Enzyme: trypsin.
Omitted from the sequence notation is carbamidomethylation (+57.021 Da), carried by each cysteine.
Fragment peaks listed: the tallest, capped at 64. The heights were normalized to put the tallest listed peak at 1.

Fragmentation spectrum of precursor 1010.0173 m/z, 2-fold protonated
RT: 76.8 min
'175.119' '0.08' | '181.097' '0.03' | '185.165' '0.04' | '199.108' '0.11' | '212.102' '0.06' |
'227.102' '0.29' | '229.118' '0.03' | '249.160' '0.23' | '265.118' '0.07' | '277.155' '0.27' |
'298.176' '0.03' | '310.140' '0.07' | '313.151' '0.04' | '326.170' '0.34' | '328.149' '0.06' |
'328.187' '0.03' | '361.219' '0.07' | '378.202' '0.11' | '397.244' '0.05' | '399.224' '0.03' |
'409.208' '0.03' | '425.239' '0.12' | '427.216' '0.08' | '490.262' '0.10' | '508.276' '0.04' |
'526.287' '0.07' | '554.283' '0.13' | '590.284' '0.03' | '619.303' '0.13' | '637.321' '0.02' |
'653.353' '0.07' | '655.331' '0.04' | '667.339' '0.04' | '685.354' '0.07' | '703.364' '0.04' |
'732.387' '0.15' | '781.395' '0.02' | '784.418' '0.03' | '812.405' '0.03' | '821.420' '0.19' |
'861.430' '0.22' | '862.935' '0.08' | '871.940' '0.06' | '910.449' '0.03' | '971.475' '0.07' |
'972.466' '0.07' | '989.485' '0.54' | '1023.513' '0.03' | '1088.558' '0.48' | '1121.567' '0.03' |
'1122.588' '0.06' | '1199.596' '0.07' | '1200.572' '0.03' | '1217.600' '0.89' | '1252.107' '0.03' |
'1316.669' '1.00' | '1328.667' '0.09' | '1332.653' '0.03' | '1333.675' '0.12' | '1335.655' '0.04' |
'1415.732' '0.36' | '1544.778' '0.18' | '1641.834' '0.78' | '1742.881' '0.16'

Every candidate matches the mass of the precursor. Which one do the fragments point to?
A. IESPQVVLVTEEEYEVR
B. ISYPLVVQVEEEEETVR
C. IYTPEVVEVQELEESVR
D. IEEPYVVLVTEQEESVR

Candidate C, IYTPEVVEVQELEESVR. Matches (b and y ions) = 2 for A, 1 for B, 19 for C and 4 for D.

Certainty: 99%
Fragment ions:
m/z 175.119: y1
m/z 181.097: int TP-H2O
m/z 199.108: int TP
m/z 227.102: int PE
m/z 229.118: int EV
m/z 249.160: a2
m/z 265.118: int YT
m/z 277.155: b2
m/z 310.140: int TPE-H2O
m/z 326.170: int PEV
m/z 328.149: int TPE
m/z 328.187: int EVV
m/z 361.219: y3
m/z 378.202: b3
m/z 425.239: int PEVV
m/z 427.216: int TPEV
m/z 490.262: y4
m/z 554.283: int PEVVE
m/z 619.303: y5
m/z 653.353: int PEVVEV
m/z 685.354: b6-H2O
m/z 703.364: b6
m/z 732.387: y6
m/z 784.418: b7-H2O
m/z 821.420: y14++
m/z 861.430: y7
m/z 862.935: y15-H2O++
m/z 871.940: y15++
m/z 971.475: y8-H2O
m/z 972.466: y8-NH3
m/z 989.485: y8
m/z 1088.558: y9
m/z 1199.596: y10-H2O
m/z 1200.572: y10-NH3
m/z 1217.600: y10
m/z 1316.669: y11
m/z 1415.732: y12
m/z 1544.778: y13
m/z 1641.834: y14
m/z 1742.881: y15